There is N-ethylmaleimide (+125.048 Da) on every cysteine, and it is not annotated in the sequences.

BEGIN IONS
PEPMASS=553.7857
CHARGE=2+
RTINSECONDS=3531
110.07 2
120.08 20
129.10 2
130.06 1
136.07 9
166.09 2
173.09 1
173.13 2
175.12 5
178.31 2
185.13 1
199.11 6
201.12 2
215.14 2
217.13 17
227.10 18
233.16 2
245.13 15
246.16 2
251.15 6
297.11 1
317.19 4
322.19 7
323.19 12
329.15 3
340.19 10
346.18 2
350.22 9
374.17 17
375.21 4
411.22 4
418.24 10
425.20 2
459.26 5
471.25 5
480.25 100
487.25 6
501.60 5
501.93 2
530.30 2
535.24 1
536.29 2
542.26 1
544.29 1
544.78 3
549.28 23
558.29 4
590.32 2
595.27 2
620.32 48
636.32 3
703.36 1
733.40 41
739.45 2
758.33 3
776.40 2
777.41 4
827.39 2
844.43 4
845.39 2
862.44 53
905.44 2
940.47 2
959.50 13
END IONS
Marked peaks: 175.12 = y1, 246.16 = y2, 317.19 = y3, 418.24 = y4, 549.28 = y5, 620.32 = y6, 733.40 = y7, 862.44 = y8, 959.50 = y9, 480.25 = y9^2+, 245.13 = b2, 374.17 = b3, 487.25 = b4, 558.29 = b5, 844.43 = y8-H2O, 471.25 = y9-H2O^2+, 217.13 = a2, 346.18 = a3, 459.26 = a4, 530.30 = a5, 544.78 = precursor-H2O^2+, 173.09 = int TA, 185.13 = int LA, 199.11 = int PE-CO, 227.10 = int PE, 340.19 = int PEL, 411.22 = int PELA, 542.26 = int PELAM, 120.08 = F immonium
Assignment: FPELAMTAAR (0.99)
Theoretical neutral mass: 1105.5590 Da
Precursor mass error: -2.0 ppm
Intensity explained: 80%
Cleavages seen: 9 of 9

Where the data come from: Species in the dataset: Yarrowia lipolytica and Rhodotorula toruloides. Experimental condition: strain: IFO0880; material: cells; method: label-free data-dependent acquisition, Orbitrap Fusion Lumos. Digestion of the proteins employed trypsin. Precursors were fragmented using HCD.